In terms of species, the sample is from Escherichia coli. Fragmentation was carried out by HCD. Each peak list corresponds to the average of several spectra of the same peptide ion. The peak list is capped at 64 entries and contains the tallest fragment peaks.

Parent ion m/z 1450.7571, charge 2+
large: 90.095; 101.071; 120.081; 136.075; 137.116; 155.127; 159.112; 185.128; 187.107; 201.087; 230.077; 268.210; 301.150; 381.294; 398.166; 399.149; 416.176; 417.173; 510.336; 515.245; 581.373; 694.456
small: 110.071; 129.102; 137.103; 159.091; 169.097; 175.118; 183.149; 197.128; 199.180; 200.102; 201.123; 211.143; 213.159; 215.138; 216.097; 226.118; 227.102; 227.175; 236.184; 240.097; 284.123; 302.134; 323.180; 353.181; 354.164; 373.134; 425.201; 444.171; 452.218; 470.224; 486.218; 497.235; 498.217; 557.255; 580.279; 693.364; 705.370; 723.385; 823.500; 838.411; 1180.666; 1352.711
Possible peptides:
1. SVNDVK[Label:13C(6)15N(2)]ADEQILDIGDASAQELAEILK[Label:13C(6)15N(2)] | 0.99
PTMs: a heavy SILAC label on K6 and a heavy SILAC label on K27
Elemental formula: C111[13C]12H206N28[15N]4O47
Source protein: Phosphoglycerate kinase (pgk, P0A799)
Residues: 273-299
Species: Escherichia coli
Order not shown by the fragments: S1-V2, K6-I14, G15-D16, A17-Q20
Explained peaks: 101.071 [imm Q], 137.116 [y1-H2O], 155.127 [y1], 159.112 [a2], 169.097 [b2-H2O], 185.128 [internal-LA], 187.107 [b2], 199.180 [internal-IL-CO], 200.102 [internal-AQ], 201.087 [internal-AE], 227.175 [internal-IL], 230.077 [internal-ND], 236.184 [internal-VK[Label:13C(6)15N(2)]], 268.210 [y2], 284.123 [b3-NH3], 301.150 [b3], 323.180 [internal-K[Label:13C(6)15N(2)]AD], 373.134 [internal-DEQ], 381.294 [y3], 398.166 [b4-H2O], 399.149 [b4-NH3], 416.176 [b4], 417.173 [b4 iso1], 444.171 [internal-ADEQ], 452.218 [internal-K[Label:13C(6)15N(2)]ADE], 486.218 [internal-DEQI], 497.235 [b5-H2O], 498.217 [b5-NH3], 510.336 [y4], 515.245 [b5], 581.373 [y5], 694.456 [y6], 705.370 [b7-NH3], 823.500 [y7], 1180.666 [y11], 1352.711 [y13]